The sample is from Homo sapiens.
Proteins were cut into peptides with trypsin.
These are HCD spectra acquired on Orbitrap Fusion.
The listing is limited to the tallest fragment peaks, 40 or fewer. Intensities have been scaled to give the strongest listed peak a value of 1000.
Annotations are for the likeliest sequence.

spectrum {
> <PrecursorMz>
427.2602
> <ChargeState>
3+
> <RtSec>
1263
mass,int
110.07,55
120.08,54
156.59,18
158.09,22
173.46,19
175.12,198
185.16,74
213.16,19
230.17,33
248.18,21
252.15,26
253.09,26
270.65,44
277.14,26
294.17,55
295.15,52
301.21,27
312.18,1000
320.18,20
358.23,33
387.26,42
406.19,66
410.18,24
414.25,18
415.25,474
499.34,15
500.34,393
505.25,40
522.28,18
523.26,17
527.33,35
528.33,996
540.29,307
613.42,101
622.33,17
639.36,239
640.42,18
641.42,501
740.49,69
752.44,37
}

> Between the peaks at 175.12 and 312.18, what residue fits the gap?
It works out to 137.06, which fits histidine (H) (residue mass 137.06).

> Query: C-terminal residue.
R, that is, arginine.

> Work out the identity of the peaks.
110.07 (imm H) | 156.59 (y2++) | 158.09 (y1-NH3) | 175.12 (y1) | 185.16 (internal LV-CO) | 213.16 (internal LV) | 230.17 (tag ion) | 253.09 (internal DH) | 270.65 (y4++) | 294.17 (y2-H2O) | 295.15 (y2-NH3) | 301.21 (b1) | 312.18 (y2) | 320.18 (y5++) | 358.23 (b2) | 387.26 (a3) | 410.18 (y3-NH3) | 415.25 (b3) | 500.34 (a4) | 522.28 (y4-H2O) | 523.26 (y4-NH3) | 528.33 (b4) | 540.29 (y4) | 613.42 (a5) | 622.33 (y5-NH3) | 639.36 (y5) | 641.42 (b5) | 740.49 (b6) | 752.44 (y6)

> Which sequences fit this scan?
(+229.16)-AGGLLVIDHR, probability 0.99

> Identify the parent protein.
Glycine N-methyltransferase (GNMT, Q14749), residues 169 to 178.

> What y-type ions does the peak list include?
y1, y2, y4, y5 and y6.

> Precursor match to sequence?
Referenced to the computed m/z of 427.2610, the error is -1.8 ppm.